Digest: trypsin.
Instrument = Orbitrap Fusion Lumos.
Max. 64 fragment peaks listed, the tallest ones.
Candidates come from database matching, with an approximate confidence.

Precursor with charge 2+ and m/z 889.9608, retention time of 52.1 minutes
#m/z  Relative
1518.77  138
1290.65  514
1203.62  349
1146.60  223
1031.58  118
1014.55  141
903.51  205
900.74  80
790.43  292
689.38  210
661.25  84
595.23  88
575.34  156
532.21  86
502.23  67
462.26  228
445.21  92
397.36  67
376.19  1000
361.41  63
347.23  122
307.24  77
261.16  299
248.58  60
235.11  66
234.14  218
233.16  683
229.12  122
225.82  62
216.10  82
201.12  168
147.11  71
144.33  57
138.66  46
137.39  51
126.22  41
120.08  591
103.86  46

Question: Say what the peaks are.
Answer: y1 = 147.11 | y2 = 234.14 | y3 = 347.23 | y4 = 462.26 | y5 = 575.34 | y6 = 689.38 | y7 = 790.43 | y8 = 903.51 | y9 = 1031.58 | y10 = 1146.60 | y11 = 1203.62 | y12 = 1290.65 | y14 = 1518.77 | b2 = 261.16 | b3 = 376.19 | y9-NH3 = 1014.55 | a2 = 233.16 | internal-LS = 201.12 | internal-TN = 216.10 | internal-LD = 229.12 | imm. F = 120.08

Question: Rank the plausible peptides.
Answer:
* FLDLSGN(+0.98)QLTNIDLSK (prob. 98%)

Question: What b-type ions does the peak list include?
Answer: b2 and b3.

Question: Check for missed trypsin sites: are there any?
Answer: It has none.